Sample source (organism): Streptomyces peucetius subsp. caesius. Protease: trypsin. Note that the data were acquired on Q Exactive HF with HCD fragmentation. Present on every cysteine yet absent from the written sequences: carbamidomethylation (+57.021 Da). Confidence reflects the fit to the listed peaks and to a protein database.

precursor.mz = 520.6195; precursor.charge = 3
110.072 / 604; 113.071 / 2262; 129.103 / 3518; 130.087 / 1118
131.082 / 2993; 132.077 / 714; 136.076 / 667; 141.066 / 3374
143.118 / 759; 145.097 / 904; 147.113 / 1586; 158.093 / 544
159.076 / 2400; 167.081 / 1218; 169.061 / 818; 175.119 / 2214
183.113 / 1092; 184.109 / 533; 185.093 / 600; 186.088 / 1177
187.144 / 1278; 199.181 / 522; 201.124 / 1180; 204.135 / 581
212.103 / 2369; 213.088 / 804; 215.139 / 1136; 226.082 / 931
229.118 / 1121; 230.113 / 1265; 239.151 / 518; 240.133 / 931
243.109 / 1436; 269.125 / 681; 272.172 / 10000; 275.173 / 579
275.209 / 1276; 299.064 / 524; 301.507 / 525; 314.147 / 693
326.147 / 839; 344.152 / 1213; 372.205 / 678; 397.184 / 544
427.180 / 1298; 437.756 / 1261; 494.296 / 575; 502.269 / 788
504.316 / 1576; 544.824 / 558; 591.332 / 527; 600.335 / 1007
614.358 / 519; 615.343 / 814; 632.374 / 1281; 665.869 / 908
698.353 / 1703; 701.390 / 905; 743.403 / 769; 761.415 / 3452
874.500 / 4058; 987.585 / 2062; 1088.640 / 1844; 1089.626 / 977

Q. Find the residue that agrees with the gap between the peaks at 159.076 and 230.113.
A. The distance between the peaks is 71.037, which fits the residue mass of alanine (A), 71.037.

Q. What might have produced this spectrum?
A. GTANQTLLEQTQKK [99%]

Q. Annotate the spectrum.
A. y1-H2O+ (129.103), y1-NH3+ (130.087), a2+ (131.082), b2-H2O+ (141.066), y1+ (147.113), int. AN-CO (158.093), b2+ (159.076), int. AN (186.088), int. TL-CO (187.144), b3-H2O+ (212.103), int. TL (215.139), b3+ (230.113), int. NQ (243.109), y2+ (275.209), int. ANQ (314.147), b4-H2O+ (326.147), y6-H2O++ (372.205), y7++ (437.756), y8++ (494.296), y4+ (504.316), y9++ (544.824), y10-NH3++ (600.335), y5-H2O+ (614.358), y5-NH3+ (615.343), y5+ (632.374), y11++ (665.869), y12++ (701.390), y6-H2O+ (743.403), y6+ (761.415), y7+ (874.500), y8+ (987.585), y9+ (1088.640)

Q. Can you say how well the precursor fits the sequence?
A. Theoretical m/z = 520.6178, thus error = +3.3 ppm.